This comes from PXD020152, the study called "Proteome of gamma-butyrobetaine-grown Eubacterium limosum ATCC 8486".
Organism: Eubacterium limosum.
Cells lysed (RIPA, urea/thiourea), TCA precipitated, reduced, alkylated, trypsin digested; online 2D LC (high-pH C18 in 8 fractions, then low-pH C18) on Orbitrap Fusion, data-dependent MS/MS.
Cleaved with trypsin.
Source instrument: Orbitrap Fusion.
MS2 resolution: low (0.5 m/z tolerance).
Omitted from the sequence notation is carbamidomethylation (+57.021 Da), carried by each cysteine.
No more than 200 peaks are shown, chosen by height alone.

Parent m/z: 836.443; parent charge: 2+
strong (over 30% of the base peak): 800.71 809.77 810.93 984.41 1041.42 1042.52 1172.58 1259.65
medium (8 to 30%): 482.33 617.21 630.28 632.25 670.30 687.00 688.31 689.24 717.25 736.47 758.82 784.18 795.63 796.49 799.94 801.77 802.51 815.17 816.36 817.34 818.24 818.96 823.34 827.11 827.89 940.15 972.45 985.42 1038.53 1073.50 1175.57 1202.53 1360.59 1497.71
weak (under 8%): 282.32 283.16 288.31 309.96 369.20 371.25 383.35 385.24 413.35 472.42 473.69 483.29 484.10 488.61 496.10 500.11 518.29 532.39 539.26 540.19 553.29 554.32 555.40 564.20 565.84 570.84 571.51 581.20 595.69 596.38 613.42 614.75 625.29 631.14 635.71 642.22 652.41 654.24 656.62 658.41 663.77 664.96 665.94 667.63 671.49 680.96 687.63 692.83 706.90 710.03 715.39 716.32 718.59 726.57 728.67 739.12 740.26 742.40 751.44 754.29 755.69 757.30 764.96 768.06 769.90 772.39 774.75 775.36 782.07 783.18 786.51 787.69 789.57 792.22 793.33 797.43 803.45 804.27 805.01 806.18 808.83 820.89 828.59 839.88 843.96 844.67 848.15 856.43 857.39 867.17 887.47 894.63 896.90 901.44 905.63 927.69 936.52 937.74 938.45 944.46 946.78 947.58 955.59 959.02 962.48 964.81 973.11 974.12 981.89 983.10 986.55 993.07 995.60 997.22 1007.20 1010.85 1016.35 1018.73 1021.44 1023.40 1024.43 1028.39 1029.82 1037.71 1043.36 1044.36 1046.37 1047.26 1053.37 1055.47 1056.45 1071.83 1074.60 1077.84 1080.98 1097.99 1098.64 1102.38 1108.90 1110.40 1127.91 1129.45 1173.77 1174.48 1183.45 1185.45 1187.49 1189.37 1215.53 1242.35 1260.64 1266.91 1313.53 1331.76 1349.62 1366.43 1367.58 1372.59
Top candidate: VTVLSMGPAQAEEALR [0.99]
PTMs: none
Formula: C71H122N20O24S
Calculated mass: 1670.8662 Da
Neutral mass: 1670.871 Da
Ion assignments:
a4 385.24
b5-H2O 482.33
y5 617.21
y12^2 630.28
b7-H2O or y6-H2O 670.30
y13^2 687.00
y6 or b7 688.31
y14^2 736.47
b9 856.43
y8 887.47
y9 984.41
y9 isotope 985.42
b11-NH3 1038.53
y10 1041.42
y10 isotope 1042.52
b11 1055.47
y11 1172.58
y11 isotope 1173.77
y12 1259.65
y12 isotope 1260.64
b13 1313.53
y13 1372.59
b15 1497.71